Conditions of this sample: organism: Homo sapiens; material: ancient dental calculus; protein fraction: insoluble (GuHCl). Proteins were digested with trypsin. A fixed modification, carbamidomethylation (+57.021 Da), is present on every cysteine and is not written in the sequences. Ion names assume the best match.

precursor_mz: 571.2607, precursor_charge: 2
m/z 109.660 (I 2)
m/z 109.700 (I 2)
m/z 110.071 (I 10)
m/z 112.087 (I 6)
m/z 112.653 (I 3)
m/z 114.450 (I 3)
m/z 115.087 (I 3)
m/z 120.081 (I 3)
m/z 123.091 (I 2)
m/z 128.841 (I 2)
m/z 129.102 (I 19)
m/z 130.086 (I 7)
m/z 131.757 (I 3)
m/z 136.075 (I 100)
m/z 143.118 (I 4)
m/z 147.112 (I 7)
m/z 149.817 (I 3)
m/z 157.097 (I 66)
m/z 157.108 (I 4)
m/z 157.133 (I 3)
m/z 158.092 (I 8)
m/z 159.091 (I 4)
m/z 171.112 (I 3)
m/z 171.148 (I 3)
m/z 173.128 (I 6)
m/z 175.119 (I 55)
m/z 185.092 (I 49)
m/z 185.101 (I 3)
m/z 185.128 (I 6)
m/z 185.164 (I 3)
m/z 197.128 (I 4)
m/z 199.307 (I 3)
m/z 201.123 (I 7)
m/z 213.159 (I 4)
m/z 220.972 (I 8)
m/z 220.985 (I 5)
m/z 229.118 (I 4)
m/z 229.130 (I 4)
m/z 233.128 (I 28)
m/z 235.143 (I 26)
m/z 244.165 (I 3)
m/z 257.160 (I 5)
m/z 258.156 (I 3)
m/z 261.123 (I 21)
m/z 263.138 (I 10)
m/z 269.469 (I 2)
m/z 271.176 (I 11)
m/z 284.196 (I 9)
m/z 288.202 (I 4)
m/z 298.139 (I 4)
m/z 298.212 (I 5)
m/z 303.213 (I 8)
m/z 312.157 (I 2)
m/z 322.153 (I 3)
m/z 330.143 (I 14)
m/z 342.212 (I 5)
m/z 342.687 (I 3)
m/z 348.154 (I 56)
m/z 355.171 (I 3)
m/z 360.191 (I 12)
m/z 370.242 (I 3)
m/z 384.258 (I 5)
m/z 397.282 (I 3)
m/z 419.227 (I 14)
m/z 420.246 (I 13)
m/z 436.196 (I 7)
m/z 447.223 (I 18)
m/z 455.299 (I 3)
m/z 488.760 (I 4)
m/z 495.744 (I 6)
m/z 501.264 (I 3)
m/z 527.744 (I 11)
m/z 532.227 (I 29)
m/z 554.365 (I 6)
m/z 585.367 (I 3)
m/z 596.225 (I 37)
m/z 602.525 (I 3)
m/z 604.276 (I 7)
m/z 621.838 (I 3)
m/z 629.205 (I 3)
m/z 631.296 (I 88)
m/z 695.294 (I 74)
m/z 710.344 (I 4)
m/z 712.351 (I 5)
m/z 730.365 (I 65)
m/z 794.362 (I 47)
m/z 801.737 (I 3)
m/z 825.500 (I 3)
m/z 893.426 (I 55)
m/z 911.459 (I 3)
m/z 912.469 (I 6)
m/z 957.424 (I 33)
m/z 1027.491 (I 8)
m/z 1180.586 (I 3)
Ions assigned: y1 +R = 175.119, y2 +M(ox) = 322.153, y3 +N = 436.196, y4 +C = 596.225, y5 +V = 695.294, y6 +V = 794.362, y7 +Y = 957.424, y8(2+) +P = 527.744, b2 +SP = 185.092, b3 +Y = 348.154, b4 +V = 447.223, y1-18 = 157.108, y1-17 = 158.092, y2-64 = 258.156, y4-64 = 532.227, y5-64 = 631.296, y6-64 = 730.365, y7-64 = 893.426, y8-64(2+) = 495.744, b3-18 = 330.143, a2 = 157.097, a4 = 419.227, internal PY-28 = 233.128, internal YV-28 = 235.143, internal PY = 261.123, internal YV = 263.138, internal PYV = 360.191, immonium R-17 = 112.087, immonium Y = 136.075
Ranked matches:
* SPYVVCNM(ox)R (confident, 99%)
Modified residues: oxidation on M8
Precursor neutral mass: 1140.507 Da